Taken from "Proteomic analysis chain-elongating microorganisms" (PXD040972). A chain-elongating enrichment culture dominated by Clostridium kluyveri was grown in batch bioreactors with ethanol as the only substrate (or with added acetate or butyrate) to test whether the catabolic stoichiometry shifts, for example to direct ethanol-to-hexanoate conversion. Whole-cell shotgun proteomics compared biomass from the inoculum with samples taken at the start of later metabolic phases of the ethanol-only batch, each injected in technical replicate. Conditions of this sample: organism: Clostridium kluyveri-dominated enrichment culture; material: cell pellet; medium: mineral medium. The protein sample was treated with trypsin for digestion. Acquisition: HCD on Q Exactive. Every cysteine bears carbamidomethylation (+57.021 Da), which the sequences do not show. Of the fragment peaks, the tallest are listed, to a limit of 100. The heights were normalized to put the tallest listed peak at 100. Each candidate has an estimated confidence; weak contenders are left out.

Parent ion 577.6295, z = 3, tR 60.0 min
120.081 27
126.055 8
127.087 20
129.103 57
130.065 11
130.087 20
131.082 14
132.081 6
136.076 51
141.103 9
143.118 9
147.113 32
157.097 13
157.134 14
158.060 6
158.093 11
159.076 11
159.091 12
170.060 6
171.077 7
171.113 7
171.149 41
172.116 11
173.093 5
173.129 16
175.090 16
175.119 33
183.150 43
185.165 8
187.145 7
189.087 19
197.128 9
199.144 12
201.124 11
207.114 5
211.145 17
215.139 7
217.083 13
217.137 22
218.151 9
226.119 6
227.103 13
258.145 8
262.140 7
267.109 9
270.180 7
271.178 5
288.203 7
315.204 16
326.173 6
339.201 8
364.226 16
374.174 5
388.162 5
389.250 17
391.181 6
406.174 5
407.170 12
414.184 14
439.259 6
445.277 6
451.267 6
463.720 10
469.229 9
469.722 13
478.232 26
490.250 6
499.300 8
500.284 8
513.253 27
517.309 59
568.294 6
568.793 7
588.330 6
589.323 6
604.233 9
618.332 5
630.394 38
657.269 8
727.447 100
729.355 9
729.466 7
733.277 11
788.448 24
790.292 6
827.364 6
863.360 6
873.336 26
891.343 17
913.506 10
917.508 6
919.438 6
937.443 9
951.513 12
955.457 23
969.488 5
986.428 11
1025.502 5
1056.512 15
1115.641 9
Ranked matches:
- SESYHEGTIPLQTLR [99%]
Chemical formula: C75H119N21O26
Mass error: +1.8 ppm
Bonds covered: 11 of 14
Measured neutral mass: 1729.867 Da
Residues whose order the peaks leave open: S1-E2, S3-H5
Peak assignments:
136.076 → imm Y
158.093 → y1-NH3
175.119 → y1
189.087 → a2
217.083 → b2
271.178 → y2-NH3
288.203 → y2
339.201 → internal-PLQ
364.226 → y6++
388.162 → internal-SYH
389.250 → y3
499.300 → y4-H2O
500.284 → y4-NH3
517.309 → y4
604.233 → b5
630.394 → y5
727.447 → y6
733.277 → b6
790.292 → b7
873.336 → b8-H2O
891.343 → b8
986.428 → b9-H2O